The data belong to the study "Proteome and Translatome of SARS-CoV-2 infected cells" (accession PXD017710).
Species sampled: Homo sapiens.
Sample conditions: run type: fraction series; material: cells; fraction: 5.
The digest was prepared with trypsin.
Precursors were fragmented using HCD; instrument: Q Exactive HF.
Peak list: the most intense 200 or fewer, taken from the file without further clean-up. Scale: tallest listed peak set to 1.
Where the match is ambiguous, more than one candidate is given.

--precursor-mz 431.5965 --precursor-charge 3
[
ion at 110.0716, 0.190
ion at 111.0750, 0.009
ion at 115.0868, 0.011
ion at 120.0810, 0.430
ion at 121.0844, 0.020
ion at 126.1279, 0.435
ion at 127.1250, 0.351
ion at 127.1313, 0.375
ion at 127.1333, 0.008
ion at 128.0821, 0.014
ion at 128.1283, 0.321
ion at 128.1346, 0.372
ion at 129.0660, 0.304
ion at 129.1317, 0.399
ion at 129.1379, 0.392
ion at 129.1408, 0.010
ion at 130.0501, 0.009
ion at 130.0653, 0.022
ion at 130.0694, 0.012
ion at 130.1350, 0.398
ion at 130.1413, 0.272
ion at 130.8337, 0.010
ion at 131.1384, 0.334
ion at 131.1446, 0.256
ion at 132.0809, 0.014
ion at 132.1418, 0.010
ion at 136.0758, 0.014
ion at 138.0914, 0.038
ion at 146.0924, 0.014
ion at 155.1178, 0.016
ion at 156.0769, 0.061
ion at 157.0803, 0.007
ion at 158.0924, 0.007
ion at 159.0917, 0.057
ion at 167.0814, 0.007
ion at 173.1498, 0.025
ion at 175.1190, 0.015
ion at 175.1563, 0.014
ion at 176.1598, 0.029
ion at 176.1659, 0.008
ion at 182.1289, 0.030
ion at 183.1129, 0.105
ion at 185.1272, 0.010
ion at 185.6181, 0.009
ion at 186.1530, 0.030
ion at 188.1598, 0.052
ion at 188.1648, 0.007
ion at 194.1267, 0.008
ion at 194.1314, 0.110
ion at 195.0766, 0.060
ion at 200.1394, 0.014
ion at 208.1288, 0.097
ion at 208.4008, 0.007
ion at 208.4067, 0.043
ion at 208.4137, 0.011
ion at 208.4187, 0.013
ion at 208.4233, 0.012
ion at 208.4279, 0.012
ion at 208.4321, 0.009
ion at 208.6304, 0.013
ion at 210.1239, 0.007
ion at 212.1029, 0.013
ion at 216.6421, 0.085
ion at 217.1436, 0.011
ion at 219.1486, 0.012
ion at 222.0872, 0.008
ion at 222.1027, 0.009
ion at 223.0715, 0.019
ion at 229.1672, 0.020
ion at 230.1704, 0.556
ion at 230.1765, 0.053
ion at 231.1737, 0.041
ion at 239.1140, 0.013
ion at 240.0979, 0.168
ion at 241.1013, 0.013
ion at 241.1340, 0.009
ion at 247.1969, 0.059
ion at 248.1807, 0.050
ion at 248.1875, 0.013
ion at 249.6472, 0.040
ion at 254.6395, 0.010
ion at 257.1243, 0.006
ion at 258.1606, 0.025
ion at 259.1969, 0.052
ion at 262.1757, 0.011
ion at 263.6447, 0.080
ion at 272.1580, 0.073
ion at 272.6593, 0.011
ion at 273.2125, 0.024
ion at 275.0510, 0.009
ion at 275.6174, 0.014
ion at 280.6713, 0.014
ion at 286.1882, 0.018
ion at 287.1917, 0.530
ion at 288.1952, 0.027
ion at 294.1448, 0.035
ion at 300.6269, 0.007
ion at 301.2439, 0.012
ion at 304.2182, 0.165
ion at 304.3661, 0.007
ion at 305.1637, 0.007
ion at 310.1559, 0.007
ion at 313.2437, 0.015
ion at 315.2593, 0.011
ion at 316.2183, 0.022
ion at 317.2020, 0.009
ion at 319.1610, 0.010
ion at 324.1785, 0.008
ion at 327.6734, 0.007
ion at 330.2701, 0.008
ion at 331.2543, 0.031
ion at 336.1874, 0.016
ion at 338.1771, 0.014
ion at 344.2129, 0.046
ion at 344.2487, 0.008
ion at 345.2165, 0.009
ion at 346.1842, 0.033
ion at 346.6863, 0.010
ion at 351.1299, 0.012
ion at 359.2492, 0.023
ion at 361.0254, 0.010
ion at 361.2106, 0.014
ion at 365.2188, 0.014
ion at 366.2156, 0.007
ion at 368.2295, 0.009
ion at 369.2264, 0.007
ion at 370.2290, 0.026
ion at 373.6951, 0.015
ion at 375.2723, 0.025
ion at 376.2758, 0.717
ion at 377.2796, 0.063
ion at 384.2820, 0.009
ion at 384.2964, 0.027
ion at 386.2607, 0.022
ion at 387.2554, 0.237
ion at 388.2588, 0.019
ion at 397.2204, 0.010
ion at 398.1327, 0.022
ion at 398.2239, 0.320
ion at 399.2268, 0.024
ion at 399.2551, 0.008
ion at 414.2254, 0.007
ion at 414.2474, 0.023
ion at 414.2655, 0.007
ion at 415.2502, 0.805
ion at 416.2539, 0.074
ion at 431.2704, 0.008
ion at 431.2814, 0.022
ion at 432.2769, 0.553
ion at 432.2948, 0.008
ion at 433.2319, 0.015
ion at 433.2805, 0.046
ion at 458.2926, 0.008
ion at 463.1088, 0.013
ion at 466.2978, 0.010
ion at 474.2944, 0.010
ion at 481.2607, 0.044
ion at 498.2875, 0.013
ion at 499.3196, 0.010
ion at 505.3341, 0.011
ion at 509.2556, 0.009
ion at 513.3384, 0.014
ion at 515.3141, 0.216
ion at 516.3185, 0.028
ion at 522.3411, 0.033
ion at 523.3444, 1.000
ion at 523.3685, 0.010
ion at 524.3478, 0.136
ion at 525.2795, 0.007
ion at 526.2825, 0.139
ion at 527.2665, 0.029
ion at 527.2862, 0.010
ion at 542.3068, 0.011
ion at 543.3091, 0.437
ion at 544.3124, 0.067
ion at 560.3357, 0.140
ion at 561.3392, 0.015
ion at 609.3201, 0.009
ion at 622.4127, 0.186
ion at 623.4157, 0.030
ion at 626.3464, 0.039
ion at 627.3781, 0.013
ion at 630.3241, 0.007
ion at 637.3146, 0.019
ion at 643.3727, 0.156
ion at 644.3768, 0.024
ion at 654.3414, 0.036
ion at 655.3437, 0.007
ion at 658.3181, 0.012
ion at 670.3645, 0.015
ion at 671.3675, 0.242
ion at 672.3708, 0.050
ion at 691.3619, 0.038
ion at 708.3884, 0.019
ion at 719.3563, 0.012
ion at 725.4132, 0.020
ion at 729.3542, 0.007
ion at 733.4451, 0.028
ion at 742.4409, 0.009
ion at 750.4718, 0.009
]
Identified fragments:
y1 +K[TMT6plex]	376.2758
y2 +F	523.3444
y2^2+	262.1757
y3 +V	622.4127
y4 +Q	750.4718
b1 +[TMT6plex]-G	287.1917
b2 +Q	415.2502
b3 +Q	543.3091
b4 +Q	671.3675
y1-NH3	359.2492
y2-H2O	505.3341
y4-NH3	733.4451
b2-NH3	398.2239
b3-NH3	526.2825
b4-NH3	654.3414
a1	259.1969
a2	387.2554
a3	515.3141
a4	643.3727
int(QQ)	257.1243
imm(F)	120.0810
whole tag	230.1704
reporter ion	126.1279
reporter ion	127.1250
reporter ion	127.1313
reporter ion	127.1333
reporter ion	128.1283
reporter ion	128.1346
reporter ion	129.1317
reporter ion	129.1379
reporter ion	129.1408
reporter ion	130.1350
reporter ion	130.1413
reporter ion	131.1384
reporter ion	131.1446
imm(F) M+1	121.0844
reporter ion M+1	132.1418
whole tag M+1	231.1737
b1 M+1	288.1952
y1 M+1	377.2796
a2 M+1	388.2588
b2-NH3 M+1	399.2268
b2 M+1	416.2539
a3 M+1	516.3185
y2 M+1	524.3478
b3-NH3 M+1	527.2862
b3 M+1	544.3124
y3 M+1	623.4157
a4 M+1	644.3768
b4-NH3 M+1	655.3437
b4 M+1	672.3708
Candidate: [TMT6plex]-GQQQVFK[TMT6plex]
Match probability: 0.99
Elemental formula: C53[13C]8H99N13[15N]2O15
Calculated mass: 1291.7654 Da
Mass error: +1.7 ppm
Share of listed intensity explained: 71%
Cleavages seen: 6 of 6
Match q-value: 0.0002
Source protein: Trifunctional enzyme subunit alpha, mitochondrial (HADHA, P40939)
Residues: 400-406